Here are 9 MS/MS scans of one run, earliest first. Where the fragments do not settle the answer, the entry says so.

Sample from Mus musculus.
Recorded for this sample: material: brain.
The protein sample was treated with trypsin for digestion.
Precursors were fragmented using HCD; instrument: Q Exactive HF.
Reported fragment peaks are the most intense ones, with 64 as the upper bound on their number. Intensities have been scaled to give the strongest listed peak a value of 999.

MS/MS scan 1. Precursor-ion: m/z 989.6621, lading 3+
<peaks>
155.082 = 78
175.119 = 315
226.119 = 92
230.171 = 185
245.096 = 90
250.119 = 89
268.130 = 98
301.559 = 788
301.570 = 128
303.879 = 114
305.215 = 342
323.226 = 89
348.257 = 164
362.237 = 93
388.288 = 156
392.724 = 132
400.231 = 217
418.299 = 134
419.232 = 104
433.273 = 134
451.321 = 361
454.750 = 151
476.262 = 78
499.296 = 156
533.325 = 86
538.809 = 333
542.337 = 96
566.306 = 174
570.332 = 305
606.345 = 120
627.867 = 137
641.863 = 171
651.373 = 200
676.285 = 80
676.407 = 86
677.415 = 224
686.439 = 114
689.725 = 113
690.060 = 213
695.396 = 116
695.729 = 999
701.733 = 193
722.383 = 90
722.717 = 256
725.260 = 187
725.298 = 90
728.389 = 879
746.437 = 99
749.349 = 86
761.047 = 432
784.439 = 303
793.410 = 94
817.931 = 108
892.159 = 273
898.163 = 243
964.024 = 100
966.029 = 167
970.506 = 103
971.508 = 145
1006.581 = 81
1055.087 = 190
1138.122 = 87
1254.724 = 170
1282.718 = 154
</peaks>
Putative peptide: no reliable match
Measured neutral mass: 2965.964 Da

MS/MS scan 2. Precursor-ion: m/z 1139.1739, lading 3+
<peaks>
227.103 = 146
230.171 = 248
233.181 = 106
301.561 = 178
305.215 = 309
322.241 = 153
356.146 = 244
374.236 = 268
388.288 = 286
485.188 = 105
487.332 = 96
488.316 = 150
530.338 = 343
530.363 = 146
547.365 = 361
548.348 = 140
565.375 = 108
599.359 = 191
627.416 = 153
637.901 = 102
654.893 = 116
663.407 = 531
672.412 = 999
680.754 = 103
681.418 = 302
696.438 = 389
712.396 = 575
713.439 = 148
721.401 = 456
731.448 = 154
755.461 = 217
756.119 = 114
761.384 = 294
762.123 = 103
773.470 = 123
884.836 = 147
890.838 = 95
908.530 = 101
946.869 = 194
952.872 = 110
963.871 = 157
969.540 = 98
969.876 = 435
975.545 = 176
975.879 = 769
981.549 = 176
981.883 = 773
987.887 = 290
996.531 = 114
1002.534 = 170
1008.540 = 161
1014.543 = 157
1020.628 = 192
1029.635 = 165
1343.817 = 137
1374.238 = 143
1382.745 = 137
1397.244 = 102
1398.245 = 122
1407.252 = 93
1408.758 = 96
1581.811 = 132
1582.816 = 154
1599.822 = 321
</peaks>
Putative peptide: not identified
Measured neutral mass: 3414.500 Da

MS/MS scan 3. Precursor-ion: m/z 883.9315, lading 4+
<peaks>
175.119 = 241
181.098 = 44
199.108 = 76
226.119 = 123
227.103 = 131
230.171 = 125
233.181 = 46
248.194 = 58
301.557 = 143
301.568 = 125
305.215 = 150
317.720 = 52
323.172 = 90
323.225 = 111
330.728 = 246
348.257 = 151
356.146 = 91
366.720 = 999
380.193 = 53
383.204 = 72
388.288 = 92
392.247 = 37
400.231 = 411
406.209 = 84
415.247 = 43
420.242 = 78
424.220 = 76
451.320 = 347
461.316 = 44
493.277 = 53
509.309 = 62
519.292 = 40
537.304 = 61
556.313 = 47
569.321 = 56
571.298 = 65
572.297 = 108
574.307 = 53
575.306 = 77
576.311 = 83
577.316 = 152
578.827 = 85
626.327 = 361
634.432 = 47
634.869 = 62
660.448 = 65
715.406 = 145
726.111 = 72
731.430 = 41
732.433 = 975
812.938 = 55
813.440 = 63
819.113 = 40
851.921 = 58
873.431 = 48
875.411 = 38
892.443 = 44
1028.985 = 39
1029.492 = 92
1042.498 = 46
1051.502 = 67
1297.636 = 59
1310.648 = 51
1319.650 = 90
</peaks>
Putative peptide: unidentified
Measured neutral mass: 3531.697 Da

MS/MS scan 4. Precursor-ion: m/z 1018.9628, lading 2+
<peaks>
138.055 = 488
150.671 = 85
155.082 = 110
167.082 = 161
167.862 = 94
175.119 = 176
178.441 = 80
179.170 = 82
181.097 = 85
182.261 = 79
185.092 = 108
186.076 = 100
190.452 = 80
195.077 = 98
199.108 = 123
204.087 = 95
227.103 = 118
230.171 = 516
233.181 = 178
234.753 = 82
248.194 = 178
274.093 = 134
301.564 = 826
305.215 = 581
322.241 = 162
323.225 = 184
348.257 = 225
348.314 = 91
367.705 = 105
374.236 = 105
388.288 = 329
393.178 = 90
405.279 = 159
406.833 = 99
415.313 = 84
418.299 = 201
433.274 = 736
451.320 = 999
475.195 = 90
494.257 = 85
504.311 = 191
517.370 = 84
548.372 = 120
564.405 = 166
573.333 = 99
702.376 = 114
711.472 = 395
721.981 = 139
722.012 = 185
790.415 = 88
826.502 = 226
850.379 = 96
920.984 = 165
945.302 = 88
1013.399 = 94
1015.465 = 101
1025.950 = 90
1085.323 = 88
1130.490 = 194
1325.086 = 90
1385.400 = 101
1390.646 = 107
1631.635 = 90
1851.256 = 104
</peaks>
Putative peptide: [+304.2071]-QAS[+79.9663]ES[+79.9663]EDDFIK[+304.2071], probability 95%
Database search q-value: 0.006
Protein: Ubinuclein-1 (Ubn1, Q4G0F8)
Measured neutral mass: 2035.911 Da
Order not shown by the fragments: S3-D7
Fragment ions: 305.215 intact tag; 405.279 a_1; 433.274 b_1; 451.320 y_1; 504.311 b_2; 564.405 y_2; 573.333 b_3-H3PO4; 702.376 b_4-H3PO4; 711.472 y_3; 826.502 y_4

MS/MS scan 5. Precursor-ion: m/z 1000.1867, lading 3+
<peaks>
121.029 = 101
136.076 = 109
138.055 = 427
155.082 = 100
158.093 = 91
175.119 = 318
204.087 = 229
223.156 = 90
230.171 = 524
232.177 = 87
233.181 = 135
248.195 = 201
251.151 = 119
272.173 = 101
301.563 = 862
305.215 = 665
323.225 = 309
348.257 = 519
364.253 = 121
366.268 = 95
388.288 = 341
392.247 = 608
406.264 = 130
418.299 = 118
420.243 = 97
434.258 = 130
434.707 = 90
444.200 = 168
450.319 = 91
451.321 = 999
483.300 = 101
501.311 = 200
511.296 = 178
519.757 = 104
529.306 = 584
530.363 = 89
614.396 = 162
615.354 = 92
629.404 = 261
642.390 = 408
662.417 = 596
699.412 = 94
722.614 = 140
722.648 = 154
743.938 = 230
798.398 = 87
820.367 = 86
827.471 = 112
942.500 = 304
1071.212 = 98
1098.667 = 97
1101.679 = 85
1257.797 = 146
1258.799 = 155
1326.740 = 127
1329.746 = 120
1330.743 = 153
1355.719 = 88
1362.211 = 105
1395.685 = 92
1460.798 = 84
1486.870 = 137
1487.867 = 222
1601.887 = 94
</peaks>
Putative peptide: no peptide assigned
Measured neutral mass: 2997.538 Da

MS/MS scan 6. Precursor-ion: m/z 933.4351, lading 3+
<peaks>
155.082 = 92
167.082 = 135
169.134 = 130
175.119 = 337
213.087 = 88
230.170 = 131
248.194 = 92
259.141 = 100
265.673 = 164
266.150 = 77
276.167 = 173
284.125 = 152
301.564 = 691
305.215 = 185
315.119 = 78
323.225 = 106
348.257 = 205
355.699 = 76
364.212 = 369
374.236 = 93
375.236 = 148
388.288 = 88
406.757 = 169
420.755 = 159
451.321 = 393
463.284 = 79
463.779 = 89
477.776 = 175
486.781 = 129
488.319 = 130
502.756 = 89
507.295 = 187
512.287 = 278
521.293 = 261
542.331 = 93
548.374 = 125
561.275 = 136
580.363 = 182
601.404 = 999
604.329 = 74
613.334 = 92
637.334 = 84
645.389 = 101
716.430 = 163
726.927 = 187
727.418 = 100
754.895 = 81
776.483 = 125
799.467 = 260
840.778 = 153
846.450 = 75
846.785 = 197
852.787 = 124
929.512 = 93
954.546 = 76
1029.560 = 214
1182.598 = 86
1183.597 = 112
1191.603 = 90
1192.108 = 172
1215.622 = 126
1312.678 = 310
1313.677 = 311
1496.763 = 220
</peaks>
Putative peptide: unknown
Measured neutral mass: 2797.283 Da

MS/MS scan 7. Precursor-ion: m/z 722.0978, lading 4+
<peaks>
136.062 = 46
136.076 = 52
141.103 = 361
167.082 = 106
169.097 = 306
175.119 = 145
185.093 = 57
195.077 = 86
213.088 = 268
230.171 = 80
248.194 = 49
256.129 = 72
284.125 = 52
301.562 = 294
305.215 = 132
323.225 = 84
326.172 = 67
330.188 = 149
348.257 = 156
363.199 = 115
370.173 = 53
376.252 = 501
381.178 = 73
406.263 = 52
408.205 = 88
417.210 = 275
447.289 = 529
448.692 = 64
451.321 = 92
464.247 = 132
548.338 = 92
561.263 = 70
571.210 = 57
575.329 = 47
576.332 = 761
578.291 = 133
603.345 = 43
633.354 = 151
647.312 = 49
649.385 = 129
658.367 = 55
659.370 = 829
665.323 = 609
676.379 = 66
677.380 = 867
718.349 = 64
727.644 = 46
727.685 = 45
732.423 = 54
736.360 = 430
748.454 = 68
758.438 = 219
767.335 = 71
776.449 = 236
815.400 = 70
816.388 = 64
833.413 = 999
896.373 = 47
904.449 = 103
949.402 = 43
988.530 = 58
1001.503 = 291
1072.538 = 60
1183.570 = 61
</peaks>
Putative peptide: unknown
Measured neutral mass: 2884.362 Da

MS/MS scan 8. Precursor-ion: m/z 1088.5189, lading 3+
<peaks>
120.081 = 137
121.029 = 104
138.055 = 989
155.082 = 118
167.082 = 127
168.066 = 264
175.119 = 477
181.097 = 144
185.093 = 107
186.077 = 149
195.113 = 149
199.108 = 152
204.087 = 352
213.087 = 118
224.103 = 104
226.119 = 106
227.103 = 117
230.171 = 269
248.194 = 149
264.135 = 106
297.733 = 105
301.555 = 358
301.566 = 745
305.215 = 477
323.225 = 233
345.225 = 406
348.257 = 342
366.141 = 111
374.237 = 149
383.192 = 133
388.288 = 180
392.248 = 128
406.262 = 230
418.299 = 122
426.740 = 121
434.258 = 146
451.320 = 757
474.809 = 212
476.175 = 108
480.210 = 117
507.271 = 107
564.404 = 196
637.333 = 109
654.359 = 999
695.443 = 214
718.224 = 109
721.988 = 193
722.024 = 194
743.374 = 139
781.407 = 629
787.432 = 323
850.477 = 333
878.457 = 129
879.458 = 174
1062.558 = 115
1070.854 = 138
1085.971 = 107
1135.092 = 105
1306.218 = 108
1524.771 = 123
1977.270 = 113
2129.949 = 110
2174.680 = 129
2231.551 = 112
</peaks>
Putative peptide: unknown
Measured neutral mass: 3262.535 Da

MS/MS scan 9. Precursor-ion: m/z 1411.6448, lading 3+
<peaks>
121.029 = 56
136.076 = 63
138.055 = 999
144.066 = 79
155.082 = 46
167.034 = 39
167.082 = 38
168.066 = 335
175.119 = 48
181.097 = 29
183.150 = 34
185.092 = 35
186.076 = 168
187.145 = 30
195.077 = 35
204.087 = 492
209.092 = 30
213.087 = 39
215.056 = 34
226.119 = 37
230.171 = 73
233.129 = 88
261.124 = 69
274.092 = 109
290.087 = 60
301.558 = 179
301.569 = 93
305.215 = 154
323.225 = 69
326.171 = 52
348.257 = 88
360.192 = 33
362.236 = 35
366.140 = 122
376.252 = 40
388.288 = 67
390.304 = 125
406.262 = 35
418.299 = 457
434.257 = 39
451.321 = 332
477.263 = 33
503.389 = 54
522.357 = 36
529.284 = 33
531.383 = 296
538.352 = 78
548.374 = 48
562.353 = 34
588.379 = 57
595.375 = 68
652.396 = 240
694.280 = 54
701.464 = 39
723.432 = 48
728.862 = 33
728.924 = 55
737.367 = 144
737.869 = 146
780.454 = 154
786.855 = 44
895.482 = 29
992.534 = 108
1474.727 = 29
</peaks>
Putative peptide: not identified
Measured neutral mass: 4231.913 Da